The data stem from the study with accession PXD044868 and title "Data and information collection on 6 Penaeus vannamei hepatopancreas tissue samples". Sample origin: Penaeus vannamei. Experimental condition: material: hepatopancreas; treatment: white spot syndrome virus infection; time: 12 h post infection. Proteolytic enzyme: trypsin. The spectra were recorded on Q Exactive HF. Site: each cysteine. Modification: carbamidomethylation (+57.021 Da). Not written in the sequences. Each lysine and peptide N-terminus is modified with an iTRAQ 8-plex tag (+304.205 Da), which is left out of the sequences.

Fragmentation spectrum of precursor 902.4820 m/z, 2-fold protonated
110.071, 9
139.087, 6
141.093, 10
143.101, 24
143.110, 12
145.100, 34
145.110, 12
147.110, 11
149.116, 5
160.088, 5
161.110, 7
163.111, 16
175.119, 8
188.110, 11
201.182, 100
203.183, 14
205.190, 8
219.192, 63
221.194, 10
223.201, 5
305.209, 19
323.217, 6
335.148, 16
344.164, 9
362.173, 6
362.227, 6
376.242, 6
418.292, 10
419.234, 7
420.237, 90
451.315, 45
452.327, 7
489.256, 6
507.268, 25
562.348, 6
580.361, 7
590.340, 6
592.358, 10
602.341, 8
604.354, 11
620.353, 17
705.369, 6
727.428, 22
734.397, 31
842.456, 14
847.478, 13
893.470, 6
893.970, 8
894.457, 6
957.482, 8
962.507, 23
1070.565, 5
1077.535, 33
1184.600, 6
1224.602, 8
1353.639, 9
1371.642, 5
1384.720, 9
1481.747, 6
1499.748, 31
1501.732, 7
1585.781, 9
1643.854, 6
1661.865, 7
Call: DSLNLDDFEK, 99%
Modifications: only the fixed ones
Monoisotopic mass: 1802.9512 Da
Precursor error: -1.0 ppm
Bond coverage: 9 of 9
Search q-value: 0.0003
Protein match: Uncharacterized protein (C7M84_000895, A0A3R7QW30)
Location: 30-39
Taxon: Penaeus vannamei
Residues whose order the peaks leave open: none
Assignments:
305.209 whole tag
420.237 b1
451.315 y1
489.256 b2-H2O
507.268 b2
562.348 y2-H2O
580.361 y2
592.358 a3
602.341 b3-H2O
620.353 b3
727.428 y3
734.397 b4
842.456 y4
847.478 b5
893.470 p-H2O++
893.970 p-NH3++
957.482 y5
962.507 b6
1070.565 y6
1077.535 b7
1184.600 y7
1224.602 b8
1353.639 b9
1384.720 y9